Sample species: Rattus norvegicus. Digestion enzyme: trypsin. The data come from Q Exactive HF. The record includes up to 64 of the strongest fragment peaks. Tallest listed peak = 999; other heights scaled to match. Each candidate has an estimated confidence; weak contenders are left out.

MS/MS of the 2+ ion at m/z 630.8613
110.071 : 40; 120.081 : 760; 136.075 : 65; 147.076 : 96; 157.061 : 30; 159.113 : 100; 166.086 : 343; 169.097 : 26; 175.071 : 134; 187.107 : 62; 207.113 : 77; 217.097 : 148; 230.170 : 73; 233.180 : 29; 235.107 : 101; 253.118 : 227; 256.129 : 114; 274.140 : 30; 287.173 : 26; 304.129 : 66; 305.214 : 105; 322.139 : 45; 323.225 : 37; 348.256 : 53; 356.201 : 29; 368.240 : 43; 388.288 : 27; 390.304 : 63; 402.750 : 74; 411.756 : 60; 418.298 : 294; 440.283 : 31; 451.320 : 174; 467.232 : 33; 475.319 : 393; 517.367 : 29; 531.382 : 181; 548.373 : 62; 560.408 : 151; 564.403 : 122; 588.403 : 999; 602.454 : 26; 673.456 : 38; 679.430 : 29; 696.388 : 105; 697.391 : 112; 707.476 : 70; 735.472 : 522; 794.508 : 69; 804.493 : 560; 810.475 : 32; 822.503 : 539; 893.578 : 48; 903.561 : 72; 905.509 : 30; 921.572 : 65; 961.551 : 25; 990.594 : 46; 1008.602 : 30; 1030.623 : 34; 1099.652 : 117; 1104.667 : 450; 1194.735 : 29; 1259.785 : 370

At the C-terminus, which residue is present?
It is phenylalanine (F).

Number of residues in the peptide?
The peptide is 9 residues long.

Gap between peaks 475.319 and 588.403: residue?
Peak-to-peak difference 113.084; matches leucine or isoleucine (L/I), residue mass 113.084.

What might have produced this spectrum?
[TMTpro]-LGIFSVSSF (99%)

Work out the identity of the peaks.
120.081 [imm(F)], 147.076 [int SS-CO], 157.061 [int SS-H2O], 159.113 [int SV-CO], 166.086 [y1], 169.097 [int SV-H2O], 175.071 [int SS], 187.107 [int SV], 235.107 [y2-H2O], 253.118 [y2], 256.129 [int SVS-H2O], 274.140 [int SVS], 305.214 [whole tag], 322.139 [y3-H2O], 390.304 [a1], 418.298 [b1], 475.319 [b2], 560.408 [a3], 588.403 [b3], 707.476 [a4], 735.472 [b4], 794.508 [a5], 804.493 [b5-H2O], 822.503 [b5], 893.578 [a6], 903.561 [b6-H2O], 921.572 [b6], 990.594 [b7-H2O], 1008.602 [b7]

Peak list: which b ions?
b1, b2, b3, b4, b5, b6 and b7.